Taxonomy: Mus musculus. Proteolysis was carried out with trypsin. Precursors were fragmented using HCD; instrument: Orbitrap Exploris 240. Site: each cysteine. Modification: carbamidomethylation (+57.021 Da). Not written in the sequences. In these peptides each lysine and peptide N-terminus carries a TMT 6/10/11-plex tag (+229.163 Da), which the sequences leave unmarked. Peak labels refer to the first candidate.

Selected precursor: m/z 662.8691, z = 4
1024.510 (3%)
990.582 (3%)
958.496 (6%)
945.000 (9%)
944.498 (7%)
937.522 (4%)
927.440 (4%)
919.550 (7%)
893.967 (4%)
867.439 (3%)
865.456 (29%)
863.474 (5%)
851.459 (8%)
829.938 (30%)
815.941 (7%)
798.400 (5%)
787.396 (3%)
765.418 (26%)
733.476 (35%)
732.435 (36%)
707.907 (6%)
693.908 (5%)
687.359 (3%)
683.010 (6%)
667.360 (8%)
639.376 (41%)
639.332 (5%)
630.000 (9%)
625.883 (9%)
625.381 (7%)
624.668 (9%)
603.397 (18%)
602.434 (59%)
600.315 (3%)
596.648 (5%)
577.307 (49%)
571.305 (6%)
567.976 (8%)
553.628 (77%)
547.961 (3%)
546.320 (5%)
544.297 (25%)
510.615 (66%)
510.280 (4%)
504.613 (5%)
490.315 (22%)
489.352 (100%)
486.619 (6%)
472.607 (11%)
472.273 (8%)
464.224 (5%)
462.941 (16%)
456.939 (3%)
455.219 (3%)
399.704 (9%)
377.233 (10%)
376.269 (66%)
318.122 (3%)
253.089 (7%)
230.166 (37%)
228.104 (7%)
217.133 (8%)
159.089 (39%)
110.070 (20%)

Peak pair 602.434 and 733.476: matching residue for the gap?
Between the peaks lies a gap of 131.042, matching methionine (M), for which the residue mass is 131.040.

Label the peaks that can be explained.
y1 +K (376.269), y2 +L (489.352), y3 +I (602.434), y4 +M (733.476), y5 +W (919.550), y6 +A (990.582), b1 +F (377.233), b2 +L (490.315), b3 +L (603.397), b4 +E (732.435), b5 +M (863.474), b7++ +GK (639.376), b8++ +H (707.907), b8+++ (472.273), b9++ +D (765.418), b9+++ (510.615), b10++ +E (829.938), b10+++ (553.628), b11++ +A (865.456), b11+++ (577.307), b12++ +W (958.496), b12+++ (639.332), b13+++ +M (683.010), HD internal (253.089), WM internal (318.122), MGK internal (546.320), GKHD internal (667.360), imm(H) (110.070), imm(W) (159.089), whole tag (230.166), b8+++ 13C (472.607)

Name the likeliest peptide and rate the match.
FLLEMGKHDEAWMILK
Probability: 0.99